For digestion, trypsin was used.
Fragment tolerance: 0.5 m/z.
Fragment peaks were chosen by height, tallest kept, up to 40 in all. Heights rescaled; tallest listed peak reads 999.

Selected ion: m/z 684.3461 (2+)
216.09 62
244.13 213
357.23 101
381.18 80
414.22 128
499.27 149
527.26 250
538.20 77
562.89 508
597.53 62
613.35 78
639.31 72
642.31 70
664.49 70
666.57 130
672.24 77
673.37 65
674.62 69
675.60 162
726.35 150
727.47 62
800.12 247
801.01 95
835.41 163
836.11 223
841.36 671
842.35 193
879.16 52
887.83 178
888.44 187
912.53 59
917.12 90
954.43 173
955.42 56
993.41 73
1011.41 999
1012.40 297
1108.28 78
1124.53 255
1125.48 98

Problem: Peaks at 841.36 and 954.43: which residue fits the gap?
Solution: With a residue mass of 113.08, leucine or isoleucine (L/I) matches the gap of 113.07.

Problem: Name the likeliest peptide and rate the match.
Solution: GWIGIDSTYDLK [99%]

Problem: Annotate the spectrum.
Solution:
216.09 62 a2
244.13 213 b2
357.23 101 b3
381.18 80 unassigned
414.22 128 b4
499.27 149 a5
527.26 250 b5
538.20 77 y4
562.89 508 y10++
597.53 62 unassigned
613.35 78 unassigned
639.31 72 y5
642.31 70 b6
664.49 70 unassigned
666.57 130 unassigned
672.24 77 unassigned
673.37 65 unassigned
674.62 69 unassigned
675.60 162 precursor-H2O++
726.35 150 y6
727.47 62 y6 13C
800.12 247 unassigned
801.01 95 unassigned
835.41 163 unassigned
836.11 223 unassigned
841.36 671 y7
842.35 193 y7 13C
879.16 52 unassigned
887.83 178 unassigned
888.44 187 unassigned
912.53 59 unassigned
917.12 90 unassigned
954.43 173 y8
955.42 56 y8 13C
993.41 73 b9
1011.41 999 y9
1012.40 297 y9 13C
1108.28 78 unassigned
1124.53 255 y10
1125.48 98 y10 13C

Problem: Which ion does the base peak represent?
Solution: m/z 1011.41 is labelled y9, which refers to the last 9 residues (GIDSTYDLK), charge 1+.

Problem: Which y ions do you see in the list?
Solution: y4, y5, y6, y7, y8, y9 and y10.

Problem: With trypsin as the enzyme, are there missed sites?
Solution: Missed sites: 0.